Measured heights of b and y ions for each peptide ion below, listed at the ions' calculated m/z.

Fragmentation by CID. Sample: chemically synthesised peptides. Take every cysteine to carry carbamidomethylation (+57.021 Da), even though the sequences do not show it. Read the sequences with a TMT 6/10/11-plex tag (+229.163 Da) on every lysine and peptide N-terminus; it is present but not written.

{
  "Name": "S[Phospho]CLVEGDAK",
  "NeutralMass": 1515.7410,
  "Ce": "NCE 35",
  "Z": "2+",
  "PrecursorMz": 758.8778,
  "mz_values": [376.2757,397.1686,447.3128,557.1992,562.3398,619.3613,670.2833,748.4039,769.3517,847.4723,898.3943,955.4158,960.5563,1070.4427,1120.5870,1141.4799],
  "intensity_values": [10,10,100,2,5,33,11,17,15,16,23,3,7,48,15,5],
  "label": ["y(1)","b(1)","y(2)","b(2)","y(3)","y(4)","b(3)","y(5)","b(4)","y(6)","b(5)","b(6)","y(7)","b(7)","y(8)","b(8)"]
}

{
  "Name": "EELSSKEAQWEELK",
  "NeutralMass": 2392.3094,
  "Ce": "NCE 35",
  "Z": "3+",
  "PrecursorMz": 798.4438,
  "mz_values": [359.2128,376.2757,488.2554,489.3598,566.8137,566.8344,601.3395,618.4024,631.3557,666.8742,688.3715,730.9035,747.4450,775.4035,809.9639,823.9431,853.4799,888.4644,896.9959,933.5243,953.5380,1009.5278,1018.0592,1061.5829,1132.6614,1261.7040,1332.7411,1460.7997,1618.9205,1775.9216],
  "intensity_values": [13,23,21,35,10,4,15,37,69,38,9,65,46,7,26,25,15,63,26,42,100,36,38,13,25,8,3,2,1,1],
  "label": ["b(1)","y(1)","b(2)","y(2)","y(7) 2+","b(6) 2+","b(3)","y(3)","b(7) 2+","b(8) 2+","b(4)","b(9) 2+","y(4)","b(5)","y(9) 2+","b(10) 2+","y(10) 2+","b(11) 2+","y(11) 2+","y(5)","y(12) 2+","b(13) 2+","y(13) 2+","y(6)","b(6)","b(7)","b(8)","b(9)","y(9)","b(11)"]
}

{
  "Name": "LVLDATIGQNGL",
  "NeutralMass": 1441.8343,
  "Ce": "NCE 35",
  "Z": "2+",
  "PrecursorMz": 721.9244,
  "mz_values": [303.1663,343.2543,431.2249,442.3227,488.2463,555.4067,601.3304,670.4337,702.3781,741.4708,773.4152,842.5185,888.4421,955.6025,1001.5262,1012.6240,1100.5946,1140.6826],
  "intensity_values": [8,3,2,6,49,8,19,7,11,18,2,34,4,100,5,8,2,17],
  "label": ["y(3)","b(1)","y(4)","b(2)","y(5)","b(3)","y(6)","b(4)","y(7)","b(5)","y(8)","b(6)","y(9)","b(7)","y(10)","b(8)","y(11)","b(9)"]
}

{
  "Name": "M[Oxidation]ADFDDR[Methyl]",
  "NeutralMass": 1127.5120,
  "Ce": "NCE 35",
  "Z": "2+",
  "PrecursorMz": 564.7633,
  "mz_values": [189.1346,304.1616,377.2056,448.2427,681.2839,710.3381,752.3210,825.3651,940.3920],
  "intensity_values": [20,100,2,1,2,1,3,79,18],
  "label": ["y(1)","y(2)","b(1)","b(2)","y(5)","b(4)","y(6)","b(5)","b(6)"]
}

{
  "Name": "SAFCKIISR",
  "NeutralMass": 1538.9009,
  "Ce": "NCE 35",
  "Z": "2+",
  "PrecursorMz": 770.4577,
  "mz_values": [262.1510,317.2022,375.2350,388.2393,488.3191,503.3075,526.8018,535.3077,576.8417,583.3438,612.3602,639.8859,683.4019,695.3384,845.5770,1005.6077,1052.5963,1152.6760,1165.6804,1223.7131,1278.7644,1365.7965],
  "intensity_values": [7,23,10,30,17,10,27,23,10,80,20,100,93,13,13,30,13,37,23,33,27,60],
  "label": ["y(2)","b(1)","y(3)","b(2)","y(4)","y(6) 2+","b(5) 2+","b(3)","y(7) 2+","b(6) 2+","y(8) 2+","b(7) 2+","b(8) 2+","b(4)","y(5)","y(6)","b(5)","y(7)","b(6)","y(8)","b(7)","b(8)"]
}

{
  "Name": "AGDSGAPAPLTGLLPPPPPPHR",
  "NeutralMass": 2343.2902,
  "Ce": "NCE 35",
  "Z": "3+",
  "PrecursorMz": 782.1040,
  "mz_values": [302.1717,312.1779,350.6981,399.2245,409.2306,447.7509,473.2557,504.2929,506.2834,560.2878,603.3362,617.3092,688.3463,700.3889,744.9379,797.4417,828.9828,856.4362,893.0121,894.4944,936.5281,953.4890,1007.5785,1066.5730,1085.5966,1167.6207,1224.6422,1337.7262,1450.8103],
  "intensity_values": [2,1,11,6,1,37,2,2,4,1,56,1,12,10,3,9,1,23,1,100,2,1,3,3,2,1,5,3,22],
  "label": ["y(5) 2+","y(2)","y(6) 2+","y(7) 2+","y(3)","y(8) 2+","b(3)","y(9) 2+","y(4)","b(4)","y(5)","b(5)","b(6)","y(6)","y(14) 2+","y(7)","y(16) 2+","b(8)","y(18) 2+","y(8)","y(19) 2+","b(9)","y(9)","b(10)","b(21) 2+","b(11)","b(12)","b(13)","b(14)"]
}

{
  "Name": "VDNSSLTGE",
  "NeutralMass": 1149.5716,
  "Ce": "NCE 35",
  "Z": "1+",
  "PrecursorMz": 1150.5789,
  "mz_values": [329.2386,444.2656,558.3085,645.3405,732.3726,845.4566,946.5043,1003.5258],
  "intensity_values": [4,100,30,39,65,61,37,11],
  "label": ["b(1)","b(2)","b(3)","b(4)","b(5)","b(6)","b(7)","b(8)"]
}

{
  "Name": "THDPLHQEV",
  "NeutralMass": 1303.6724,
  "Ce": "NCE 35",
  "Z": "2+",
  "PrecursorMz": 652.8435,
  "mz_values": [313.1689,331.2179,340.6819,375.1874,419.2087,465.7534,468.2768,487.7382,512.2463,529.7827,583.3038,594.3040,625.3304,680.3565,722.3832,793.4406,837.4101,930.4995,974.4690,1058.5581],
  "intensity_values": [1,2,1,4,1,17,3,2,16,40,100,90,4,1,62,22,3,26,1,1],
  "label": ["y(5) 2+","b(1)","b(4) 2+","y(3)","y(7) 2+","b(6) 2+","b(2)","y(8) 2+","y(4)","b(7) 2+","b(3)","b(8) 2+","y(5)","b(4)","y(6)","b(5)","y(7)","b(6)","y(8)","b(7)"]
}